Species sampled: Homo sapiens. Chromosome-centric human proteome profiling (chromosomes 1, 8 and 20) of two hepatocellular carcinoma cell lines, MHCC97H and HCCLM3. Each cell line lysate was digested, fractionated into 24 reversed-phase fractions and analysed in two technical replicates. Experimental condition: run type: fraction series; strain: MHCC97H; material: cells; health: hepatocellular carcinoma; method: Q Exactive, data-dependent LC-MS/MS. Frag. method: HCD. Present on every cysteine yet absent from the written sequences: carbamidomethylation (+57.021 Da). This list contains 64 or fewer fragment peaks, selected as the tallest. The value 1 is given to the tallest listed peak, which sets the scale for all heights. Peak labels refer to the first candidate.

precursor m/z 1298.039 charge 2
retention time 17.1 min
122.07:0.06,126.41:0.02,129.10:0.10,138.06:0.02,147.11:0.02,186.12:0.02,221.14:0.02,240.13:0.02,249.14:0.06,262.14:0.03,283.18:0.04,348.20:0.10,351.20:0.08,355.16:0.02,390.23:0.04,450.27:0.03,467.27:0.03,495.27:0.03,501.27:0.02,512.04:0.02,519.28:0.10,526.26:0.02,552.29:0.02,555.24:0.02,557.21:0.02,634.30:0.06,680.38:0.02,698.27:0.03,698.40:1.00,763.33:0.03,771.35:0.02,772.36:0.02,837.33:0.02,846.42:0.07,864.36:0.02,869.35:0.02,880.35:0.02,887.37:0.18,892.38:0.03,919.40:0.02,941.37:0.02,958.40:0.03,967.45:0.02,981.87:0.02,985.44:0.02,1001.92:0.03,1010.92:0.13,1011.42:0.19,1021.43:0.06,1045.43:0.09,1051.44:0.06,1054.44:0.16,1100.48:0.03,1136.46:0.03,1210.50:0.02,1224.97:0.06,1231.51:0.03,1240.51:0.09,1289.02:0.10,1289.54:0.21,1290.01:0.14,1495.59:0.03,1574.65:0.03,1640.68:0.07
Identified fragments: 1289.54 (prec-NH3^2+) | 1011.42 (y17^2+ isotope) | 1054.44 (y18^2+) | 1010.92 (y17^2+) | 519.28 (y4) | 1289.02 (prec-H2O^2+) | 129.10 (y1-H2O) | 1240.51 (y22^2+) | 1045.43 (y18-H2O^2+) | 1224.97 (b22^2+) | 1021.43 (y8) | 634.30 (y5) | 283.18 (int(PGK)) | 390.23 (y3) | 1495.59 (y12) | 1100.48 (b11) | 1001.92 (y17-H2O^2+) | 262.14 (y2) | 892.38 (y7) | 1574.65 (b15) | 1136.46 (y9) | 1231.51 (y22-H2O^2+) | 557.21 (b6-H2O) | 501.27 (y4-H2O) | 355.16 (b4-H2O) | 147.11 (y1) | 967.45 (b10-H2O) | 526.26 (int(PGKQD))
Peptide: N[Deamidated]GSLDSPGKQDTEEDEEEDEKDK
ID confidence: almost certain, 99%
Calculated monoisotopic mass: 2594.0627 Da
Share of listed intensity explained: 43%
Cleavages seen: 12 of 22
Protein: Nuclear migration protein nudC (NUDC, Q9Y266)
Species: Homo sapiens
Precursor neutral mass: 2594.063 Da